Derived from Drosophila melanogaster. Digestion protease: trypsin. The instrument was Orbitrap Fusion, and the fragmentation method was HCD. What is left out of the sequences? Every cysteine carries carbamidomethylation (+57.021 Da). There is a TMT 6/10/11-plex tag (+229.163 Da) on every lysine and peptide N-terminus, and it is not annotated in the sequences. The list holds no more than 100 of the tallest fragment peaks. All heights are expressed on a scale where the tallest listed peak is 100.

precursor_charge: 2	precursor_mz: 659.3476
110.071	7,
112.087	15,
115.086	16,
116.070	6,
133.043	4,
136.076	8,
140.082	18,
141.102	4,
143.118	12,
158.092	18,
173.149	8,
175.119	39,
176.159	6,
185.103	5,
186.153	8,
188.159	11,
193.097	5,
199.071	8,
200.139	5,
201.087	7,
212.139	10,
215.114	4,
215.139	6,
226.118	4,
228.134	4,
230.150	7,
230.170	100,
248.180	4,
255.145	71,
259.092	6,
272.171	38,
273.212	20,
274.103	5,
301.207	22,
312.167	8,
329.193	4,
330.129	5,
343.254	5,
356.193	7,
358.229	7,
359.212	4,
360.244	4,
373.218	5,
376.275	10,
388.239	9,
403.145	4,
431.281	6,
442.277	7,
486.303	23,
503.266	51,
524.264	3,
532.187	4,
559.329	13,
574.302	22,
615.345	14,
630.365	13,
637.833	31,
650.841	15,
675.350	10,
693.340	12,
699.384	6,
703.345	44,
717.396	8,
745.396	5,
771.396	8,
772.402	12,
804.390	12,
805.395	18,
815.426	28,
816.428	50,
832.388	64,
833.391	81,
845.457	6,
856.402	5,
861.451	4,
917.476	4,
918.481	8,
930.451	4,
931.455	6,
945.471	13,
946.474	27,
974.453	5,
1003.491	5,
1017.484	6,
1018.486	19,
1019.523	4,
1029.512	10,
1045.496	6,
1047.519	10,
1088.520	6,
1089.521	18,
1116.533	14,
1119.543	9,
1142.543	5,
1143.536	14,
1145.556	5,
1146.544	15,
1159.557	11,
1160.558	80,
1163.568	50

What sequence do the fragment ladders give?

The precursor m/z of 659.3476 at charge 2+ translates to a neutral mass of 1316.681 Da.

In the y series, reading runs from the C-terminus and begins at water plus a proton (19.018):
y1 175.119: +156.101 = R
y2 272.171: +97.052 = P
y3 373.218: +101.047 = T
y4 486.303: +113.085 = L/I
y5 615.345: +129.042 = E
y7 815.426: +200.081 = a gap that could be A + E
y8 930.451: +115.025 = D
y9 1017.484: +87.033 = S
Step from the last y ion to MH+: 300.20 = A with the terminal +229.16

Series: b; read from: N-terminus; start: a proton (1.007):
b1 301.207: +300.200 = A with the terminal +229.16
b2 388.239: +87.032 = S
b3 503.266: +115.027 = D
b4 574.302: +71.036 = A
b5 703.345: +129.043 = E
b6 832.388: +129.043 = E
b7 945.471: +113.083 = L/I
Beyond the last b ion, up to the whole peptide (MH+, less water): 354.21 = a gap, not read here

Peptide matched to the spectrum: ASDAEELTPR, computed mass 1316.677 Da. The steps do not tell L from I, so the letters chosen there are not shown by the ladders.

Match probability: 0.99
Assignments: y1 at 175.119; y2 at 272.171; y3 at 373.218; y4 at 486.303; y5 at 615.345; y7 at 815.426; y8 at 930.451; y9 at 1017.484; b1 at 301.207; b2 at 388.239; b3 at 503.266; b4 at 574.302; b5 at 703.345; b6 at 832.388; b7 at 945.471; y1-NH3 at 158.092; y2-NH3 at 255.145; y3-NH3 at 356.193; a1 at 273.212; a2 at 360.244; a5 at 675.350; a6 at 804.390; a7 at 917.476; internal-SDA at 274.103; internal-AEE at 330.129; internal-SDAE at 403.145; immonium R-NH3 at 112.087; cleaved tag at 230.170